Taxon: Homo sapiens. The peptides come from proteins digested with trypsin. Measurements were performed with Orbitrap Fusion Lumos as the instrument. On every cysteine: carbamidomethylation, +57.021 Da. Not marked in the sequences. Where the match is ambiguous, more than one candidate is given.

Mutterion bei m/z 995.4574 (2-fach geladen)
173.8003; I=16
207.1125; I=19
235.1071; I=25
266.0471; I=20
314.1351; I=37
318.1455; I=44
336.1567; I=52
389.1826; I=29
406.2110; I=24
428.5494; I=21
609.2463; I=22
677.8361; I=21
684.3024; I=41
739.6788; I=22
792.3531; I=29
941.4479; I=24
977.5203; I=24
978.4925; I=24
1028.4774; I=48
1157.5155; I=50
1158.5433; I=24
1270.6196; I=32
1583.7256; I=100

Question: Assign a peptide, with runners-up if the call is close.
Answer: YATAPTDIESGTVYDCVK
Chance of being right: 0.99

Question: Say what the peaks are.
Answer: 207.11 is a2; 235.11 is b2; 314.14 is int. PTD; 318.15 is b3-18; 336.16 is b3; 389.18 is b4-18; 406.21 is y3; 684.30 is y5; 792.35 is y14(2+); 941.45 is y8; 1028.48 is y9; 1157.52 is y10; 1270.62 is y11; 1583.73 is y14

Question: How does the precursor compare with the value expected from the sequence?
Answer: Against the calculated m/z of 995.4591, the error is -1.7 ppm.